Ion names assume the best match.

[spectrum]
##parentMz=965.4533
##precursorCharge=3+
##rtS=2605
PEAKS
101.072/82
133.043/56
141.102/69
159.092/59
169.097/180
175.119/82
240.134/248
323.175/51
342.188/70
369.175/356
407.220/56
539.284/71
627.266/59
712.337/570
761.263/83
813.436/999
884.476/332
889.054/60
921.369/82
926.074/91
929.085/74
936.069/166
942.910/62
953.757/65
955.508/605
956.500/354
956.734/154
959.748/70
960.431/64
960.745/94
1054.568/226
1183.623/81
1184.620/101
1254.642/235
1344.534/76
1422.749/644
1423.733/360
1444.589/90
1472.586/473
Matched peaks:
101.072,Imm-Q
133.043,Imm-C(cam)
141.102,PA-CO internal
159.092,Imm-W
169.097,PA internal
175.119,y1
240.134,PAA internal
342.188,b3
369.175,PAAE internal
407.220,y7²⁺
539.284,PAAEVA internal
712.337,b7
813.436,y7
884.476,y8
955.508,y9
1054.568,y10
1183.623,y11
1184.620,y11 M+1
1254.642,y12
1344.534,b13
1422.749,y14
1472.586,b14
Candidates:
- [Carbamidomethyl]-GARPSGEPGC[Carbamidomethyl]SC[Carbamidomethyl]AQPAAEVAAPGWAQVR (very weak)

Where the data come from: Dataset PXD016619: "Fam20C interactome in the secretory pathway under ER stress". The sample derives from Homo sapiens. Digestion was done with trypsin. Instrument and fragmentation method: Q Exactive, HCD.